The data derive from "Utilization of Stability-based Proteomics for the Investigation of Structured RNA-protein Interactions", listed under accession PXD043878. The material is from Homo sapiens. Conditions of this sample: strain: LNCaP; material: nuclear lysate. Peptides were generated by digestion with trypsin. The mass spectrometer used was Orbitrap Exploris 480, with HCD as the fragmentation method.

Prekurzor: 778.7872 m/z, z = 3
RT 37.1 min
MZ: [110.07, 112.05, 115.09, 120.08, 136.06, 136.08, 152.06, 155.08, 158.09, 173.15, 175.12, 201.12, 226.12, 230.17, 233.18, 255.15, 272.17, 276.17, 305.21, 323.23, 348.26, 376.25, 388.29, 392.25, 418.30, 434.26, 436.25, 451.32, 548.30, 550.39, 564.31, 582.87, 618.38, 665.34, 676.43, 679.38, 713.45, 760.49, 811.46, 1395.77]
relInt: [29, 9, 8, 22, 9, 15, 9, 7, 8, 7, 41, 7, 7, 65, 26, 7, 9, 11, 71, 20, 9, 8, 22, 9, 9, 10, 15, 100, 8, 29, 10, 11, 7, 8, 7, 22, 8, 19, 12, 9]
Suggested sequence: [+304.2071]-ENLK[+304.2071]AAQEEYVK[+304.2071], almost certain, 99%
PTMs: a TMTpro tag on the N-terminus, a TMTpro tag on K4 and a TMTpro tag on K12 | Chemical formula: C86[13C]21H175N19[15N]6O31 | Theoretical neutral mass: 2333.3412 Da | Error: -0.6 ppm | Backbone bonds with an ion: 7 of 11 | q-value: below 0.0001 | Protein: Fructose-bisphosphate aldolase A (ALDOA, P04075) | Precursor neutral mass: 2333.340 Da
Marked peaks: {"immonium Y": 136.08, "intact tag": 305.21, "b1": 434.26, "y1": 451.32, "b2": 548.30, "y2": 550.39, "b5^2": 582.87, "b6^2": 618.38, "y3": 713.45, "b9^2": 811.46}